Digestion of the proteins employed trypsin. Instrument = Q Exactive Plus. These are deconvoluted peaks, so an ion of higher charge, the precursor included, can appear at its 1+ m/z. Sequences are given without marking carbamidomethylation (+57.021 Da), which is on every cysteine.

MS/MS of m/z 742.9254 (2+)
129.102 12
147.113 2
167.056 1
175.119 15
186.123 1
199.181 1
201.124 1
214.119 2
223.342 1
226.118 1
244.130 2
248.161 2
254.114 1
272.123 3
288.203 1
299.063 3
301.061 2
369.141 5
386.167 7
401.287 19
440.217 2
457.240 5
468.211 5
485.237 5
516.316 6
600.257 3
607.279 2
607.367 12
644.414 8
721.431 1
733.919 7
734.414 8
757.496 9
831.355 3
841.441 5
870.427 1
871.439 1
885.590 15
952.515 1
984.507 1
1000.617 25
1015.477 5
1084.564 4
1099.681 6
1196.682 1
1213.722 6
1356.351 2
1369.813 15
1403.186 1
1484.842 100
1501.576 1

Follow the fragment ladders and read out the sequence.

The precursor, m/z 742.9254 with charge state 2+, has neutral mass 1483.836 Da.

y series, read from the C-terminus, beginning at water plus a proton (19.018):
y1 175.119: +156.101 = R
y2 288.203: +113.084 = L/I
y3 401.287: +113.084 = L/I
y4 516.316: +115.029 = D
y5 644.414: +128.098 = K
y6 757.496: +113.082 = L/I
y7 885.590: +128.094 = K
y8 1000.617: +115.027 = D
y9 1099.681: +99.064 = V
y10 1213.722: +114.041 = N
y 1369.813: +156.091 = maybe R, or G + V; order not shown
Last y -> MH+ (whole peptide): 115.03 = possibly D

The b ladder begins at 1.007 (a proton) and is read from the N-terminus:
b 272.123: +271.116 = maybe D + R; order not shown
b 386.167: +114.044 = N
b 485.237: +99.070 = V
b 600.257: +115.020 = D
b 841.441: +241.184 = maybe K + L/I; order not shown
b 1084.564: +243.123 = maybe D + K, or R + S; order not shown
Interval from the last b ion to the full peptide (MH+ less H2O): 382.27 = an open gap

That gives [115.03][156.091]NVDKLKDLLR; these steps do not settle the rest. I and L are not distinguished.

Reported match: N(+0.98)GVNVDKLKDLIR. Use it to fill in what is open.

Gap 115.03 -> N(+0.98) (115.027)
Gap 156.091 -> GV (156.090)
Total: 1483.836 Da calculated, 1483.836 Da from the precursor.

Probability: 95%
Identified fragments:
175.119,y1
186.123,internal VN-CO
214.119,internal VN
244.130,a3
254.114,b3-H2O
272.123,b3
288.203,y2
369.141,b4-NH3
386.167,b4
401.287,y3
457.240,a5
468.211,b5-NH3
485.237,b5
516.316,y4
600.257,b6
607.367,y10²⁺
644.414,y5
733.919,prec-H2O²⁺
734.414,prec-NH3²⁺
757.496,y6
841.441,b8
885.590,y7
952.515,b9-NH3
1000.617,y8
1084.564,b10
1099.681,y9
1213.722,y10
1369.813,y12
1484.842,prec